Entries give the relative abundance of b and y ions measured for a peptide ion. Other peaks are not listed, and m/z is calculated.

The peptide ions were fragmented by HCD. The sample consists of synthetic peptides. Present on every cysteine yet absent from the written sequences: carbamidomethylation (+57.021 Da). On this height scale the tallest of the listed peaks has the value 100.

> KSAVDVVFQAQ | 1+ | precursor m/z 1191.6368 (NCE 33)
147.08	7	y1
216.13	5	b2
218.11	8	y2
287.17	8	b3
346.17	7	y3
386.24	32	b4
493.24	10	y4
501.27	68	b5
592.31	3	y5
600.34	100	b6
691.38	1	y6
699.40	98	b7
846.47	47	b8
974.53	32	b9
1045.57	25	b10

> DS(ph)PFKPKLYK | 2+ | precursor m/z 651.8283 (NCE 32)
147.11	60	y1
283.03	6	b2
310.18	75	y2
423.26	21	y3
462.29	2	y7(2+)
510.82	60	y8(2+)
527.15	3	b4
551.36	6	y4
648.41	100	y5
776.50	34	y6
923.57	25	y7
1020.62	8	y8
1156.54	2	b9

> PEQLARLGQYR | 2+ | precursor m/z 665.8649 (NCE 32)
175.12	57	y1
227.10	36	b2
338.18	5	y2
355.16	46	b3
468.25	11	b4
488.79	5	y8(2+)
523.26	18	y4
539.28	5	b5
552.82	100	y9(2+)
617.34	5	y10(2+)
636.35	33	y5
695.38	11	b6
808.47	7	b7
865.49	5	b8
993.55	13	b9
1156.61	20	b10

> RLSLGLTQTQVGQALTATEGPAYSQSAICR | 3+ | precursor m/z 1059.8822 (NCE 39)
175.12	35	y1
270.19	5	b2
335.15	28	y2
357.22	9	b3
371.23	8	b7(2+)
448.23	16	y3
470.31	11	b4
485.79	13	b9(2+)
519.27	15	y4
527.33	17	b5
549.82	7	b10(2+)
599.35	11	b11(2+)
606.30	27	y5
640.41	51	b6
727.41	20	b14(2+)
734.36	22	y6
741.46	36	b7
821.39	61	y7
869.52	38	b8
970.57	20	b9
984.46	38	y8
1055.49	14	y9
1098.63	52	b10
1152.55	63	y10
1197.69	22	b11
1209.57	100	y11
1254.72	23	b12
1338.61	22	y12
1382.78	14	b13
1439.66	30	y13
1453.81	12	b14
1510.70	16	y14
1611.74	14	y15
1724.83	3	y16

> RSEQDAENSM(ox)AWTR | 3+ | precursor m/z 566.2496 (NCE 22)
175.12	20	y1
244.14	4	b2
251.12	5	b4(2+)
267.15	4	y4(2+)
276.17	51	y2
308.64	25	b5(2+)
340.66	13	y5(2+)
344.16	37	b6(2+)
373.18	9	b3
384.18	40	y6(2+)
408.68	26	b7(2+)
441.20	38	y7(2+)
462.25	67	y3
465.70	23	b8(2+)
501.24	25	b4
505.72	11	y8(2+)
509.22	61	b9(2+)
533.28	100	y4
541.24	4	y9(2+)
582.73	15	b10(2+)
598.75	2	y10(2+)
616.27	97	b5
618.25	19	b11(2+)
680.32	56	y5
687.31	91	b6
711.29	10	b12(2+)
727.30	1	y12(2+)
761.82	6	b13(2+)
767.35	58	y6
816.35	89	b7
881.39	69	y7
930.39	36	b8
1010.44	20	y8
1017.42	12	b9
1081.47	2	y9
1164.46	2	b10
1235.50	5	b11

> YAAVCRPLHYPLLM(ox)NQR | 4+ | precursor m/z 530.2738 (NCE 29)
175.12	12	y1
235.11	52	b2
282.63	4	y4(2+)
303.18	4	y2
306.14	8	b3
339.17	9	y5(2+)
405.21	3	b4
417.22	24	y3
443.56	5	b11(3+)
444.24	98	y7(2+)
466.24	8	b8(2+)
481.25	4	b12(3+)
525.77	24	y8(2+)
534.77	81	b9(2+)
564.26	45	y4
565.24	13	b5
604.98	12	y14(3+)
616.31	35	b10(2+)
628.66	94	y15(3+)
652.34	90	y16(3+)
664.83	14	b11(2+)
677.34	46	y5
721.37	31	b12(2+)
777.92	9	b13(2+)
790.42	15	y6
857.44	13	y13(2+)
887.48	100	y7
931.48	9	b8
1050.54	9	y8
1068.54	16	b9